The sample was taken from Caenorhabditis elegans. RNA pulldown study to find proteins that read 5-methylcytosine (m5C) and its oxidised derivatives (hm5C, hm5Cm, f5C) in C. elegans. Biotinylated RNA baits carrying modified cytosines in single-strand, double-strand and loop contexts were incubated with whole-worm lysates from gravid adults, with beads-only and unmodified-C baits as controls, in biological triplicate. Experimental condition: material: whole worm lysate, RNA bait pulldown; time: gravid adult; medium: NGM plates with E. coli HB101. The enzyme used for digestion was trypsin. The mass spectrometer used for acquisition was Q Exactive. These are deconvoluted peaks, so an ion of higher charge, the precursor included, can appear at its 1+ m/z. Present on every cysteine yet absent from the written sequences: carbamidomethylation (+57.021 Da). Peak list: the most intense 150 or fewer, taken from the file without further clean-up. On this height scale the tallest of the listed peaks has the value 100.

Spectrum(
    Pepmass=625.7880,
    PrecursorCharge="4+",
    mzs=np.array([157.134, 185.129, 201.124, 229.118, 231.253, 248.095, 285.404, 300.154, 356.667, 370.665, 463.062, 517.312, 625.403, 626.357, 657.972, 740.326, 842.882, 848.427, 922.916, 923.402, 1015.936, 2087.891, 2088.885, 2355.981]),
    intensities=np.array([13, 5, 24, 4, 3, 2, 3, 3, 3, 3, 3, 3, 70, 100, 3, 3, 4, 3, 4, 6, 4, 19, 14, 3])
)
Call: IADLGN(deam)ACWVNHHYTDDIQTR
Conf.: very low, 30%
Other possibilities: IADLGNACWVN(deam)HHYTDDIQTR (very low, 10%); something unlisted (low, 60%)
Precursor neutral mass: 2499.123 Da
Peak annotations under the best match: 201.124 -> internal DL-CO, 2087.891 -> y_17, 2088.885 -> y_17 M+1, 157.134 -> a_2, 185.129 -> b_2, 1015.936 -> y_16++, 229.118 -> internal DL, 842.882 -> y_13++, 922.916 -> y_14++, 848.427 -> y_7, 517.312 -> y_4, 300.154 -> b_3